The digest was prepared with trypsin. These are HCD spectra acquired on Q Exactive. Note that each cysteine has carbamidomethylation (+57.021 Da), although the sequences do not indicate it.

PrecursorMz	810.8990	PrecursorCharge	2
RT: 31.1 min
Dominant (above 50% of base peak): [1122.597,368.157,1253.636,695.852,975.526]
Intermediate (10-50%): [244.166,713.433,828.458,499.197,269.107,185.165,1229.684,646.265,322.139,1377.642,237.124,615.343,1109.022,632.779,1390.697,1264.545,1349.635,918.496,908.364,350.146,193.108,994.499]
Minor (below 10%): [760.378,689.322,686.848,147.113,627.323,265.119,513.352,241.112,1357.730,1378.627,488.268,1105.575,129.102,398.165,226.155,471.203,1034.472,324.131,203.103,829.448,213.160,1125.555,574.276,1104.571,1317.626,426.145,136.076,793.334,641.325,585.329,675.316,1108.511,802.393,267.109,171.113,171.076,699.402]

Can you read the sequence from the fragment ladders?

The precursor sits at m/z 810.8990 with charge 2+, so the neutral mass is 1619.783 Da.

y-ion series, C-terminus onward, starting at 19.018 (water plus a proton):
y1 147.113: +128.095 = K
y2 244.166: +97.053 = P
y4 513.352: +269.186 = a gap that fits L/I + R (order open)
y6 713.433: +200.081 = a gap that fits A + E (order open)
y7 828.458: +115.025 = D
y8 975.526: +147.068 = F
y9 1122.597: +147.071 = F
y10 1253.636: +131.039 = M
y11 1390.697: +137.061 = H
MH+ exceeds the last y ion by 230.09, corresponding to a gap that fits E + T, or M + V (order open)

Reading from the N-terminal end, the b series starts at a proton (1.007):
b(n) 368.157: +367.150 = an unassigned stretch
b(n) 499.197: +131.040 = M
b(n) 646.265: +147.068 = F
b(n) 793.334: +147.069 = F
b(n) 908.364: +115.030 = D
b(n) 1264.545: +356.181 = an unassigned stretch
b(n) 1377.642: +113.097 = L/I
The gap from the last b ion to the whole peptide (MH+, less water) is 225.14, which corresponds to a gap that fits K + P (order open)

From b 1264.545, y 513.352 and the neutral mass: 156.10 = R

From these steps alone: [230.09 Da]HMFFD[200.081 Da]RLPK. L stands for leucine or isoleucine, which have the same mass.

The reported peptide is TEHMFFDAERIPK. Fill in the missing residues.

The gap of 230.09 is TE, calculated 230.090.
The gap of 200.081 is AE, calculated 200.080.
Calculated mass 1619.777 Da; observed 1619.783 Da.

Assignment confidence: 0.99
Peak labels: 147.113 [y1+], 244.166 [y2+], 513.352 [y4+], 713.433 [y6+], 828.458 [y7+], 975.526 [y8+], 488.268 [y8++], 1122.597 [y9+], 1253.636 [y10+], 627.323 [y10++], 1390.697 [y11+], 695.852 [y11++], 760.378 [y12++], 368.157 [b3+], 499.197 [b4+], 646.265 [b5+], 793.334 [b6+], 908.364 [b7+], 1264.545 [b10+], 632.779 [b10++], 1377.642 [b11+], 689.322 [b11++], 129.102 [y1-H2O+], 226.155 [y2-H2O+], 1105.575 [y9-NH3+], 686.848 [y11-H2O++], 350.146 [b3-H2O+], 203.103 [a2+], 471.203 [a4+], 1349.635 [a11+], 802.393 [parent-NH3++], 241.112 [internal HM-CO], 267.109 [internal EH], 269.107 [internal HM]